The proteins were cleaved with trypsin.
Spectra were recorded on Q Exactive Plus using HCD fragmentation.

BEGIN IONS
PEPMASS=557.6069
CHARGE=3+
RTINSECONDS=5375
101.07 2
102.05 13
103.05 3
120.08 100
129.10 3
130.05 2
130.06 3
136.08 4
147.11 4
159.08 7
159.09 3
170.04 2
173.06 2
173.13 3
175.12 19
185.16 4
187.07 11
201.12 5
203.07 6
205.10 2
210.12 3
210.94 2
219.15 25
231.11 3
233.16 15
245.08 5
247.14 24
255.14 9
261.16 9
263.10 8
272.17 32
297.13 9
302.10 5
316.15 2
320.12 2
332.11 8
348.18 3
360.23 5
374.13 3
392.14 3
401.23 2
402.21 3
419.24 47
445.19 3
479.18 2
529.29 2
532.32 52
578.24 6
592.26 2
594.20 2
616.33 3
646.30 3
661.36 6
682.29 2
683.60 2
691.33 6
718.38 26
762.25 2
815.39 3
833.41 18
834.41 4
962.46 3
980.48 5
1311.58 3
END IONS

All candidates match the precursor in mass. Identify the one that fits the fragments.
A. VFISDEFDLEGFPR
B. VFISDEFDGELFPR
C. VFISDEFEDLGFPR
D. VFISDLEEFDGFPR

Option B. Tally of matched b and y ions: 11 for A, 13 for B, 10 for C and 7 for D.

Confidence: firm
Marked peaks:
- y1 +R, 175.12
- y2 +P, 272.17
- y3 +F, 419.24
- y3^2, 210.12
- y4 +L, 532.32
- y5 +E, 661.36
- y6 +G, 718.38
- y7 +D, 833.41
- y8 +F, 980.48
- y11 +SDE, 1311.58
- b2 +VF, 247.14
- b3 +I, 360.23
- b6 +SDE, 691.33
- y2-NH3, 255.14
- y3-H2O, 401.23
- y3-NH3, 402.21
- y8-H2O, 962.46
- a2, 219.15
- internal GE-CO, 159.08
- internal DG, 173.06
- internal IS-CO, 173.13
- internal GE, 187.07
- internal IS, 201.12
- internal SD, 203.07
- internal FI-CO, 233.16
- internal DE, 245.08
- internal FI, 261.16
- internal FD, 263.10
- internal DGE, 302.10
- internal ISD, 316.15
- internal FDG, 320.12
- internal SDE, 332.11
- internal DEF-H2O, 374.13
- internal DEF, 392.14
- internal ISDE, 445.19
- internal SDEF, 479.18
- imm. E, 102.05
- imm. F, 120.08